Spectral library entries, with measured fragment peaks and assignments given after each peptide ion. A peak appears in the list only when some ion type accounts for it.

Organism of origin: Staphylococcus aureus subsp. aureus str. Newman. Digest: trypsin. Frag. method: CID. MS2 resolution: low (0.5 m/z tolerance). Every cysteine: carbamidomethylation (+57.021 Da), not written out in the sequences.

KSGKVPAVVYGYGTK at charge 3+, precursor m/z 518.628
[334.7] 8 <b7^2+>
[375.5] 25 <b8-H2O^2+>
[384.3] 25 <b8^2+ or b4-NH3>
[394.2] 13 <y7^2+>
[433.9] 38 <b9^2+>
[500.4] 55 <b5>
[525.3] 33 <y5>
[650.4] 7 <b7-H2O>
[668.6] 9 <b7>
[688.4] 100 <y6>
[689.3] 16 <y6 isotope>
[713.5] 89 <y14^2+>
[767.6] 16 <b8>
[787.4] 49 <y7>
[788.4] 14 <y7 isotope>
[886.6] 11 <y8>
[1054.6] 19 <y10>
Reliability: 99%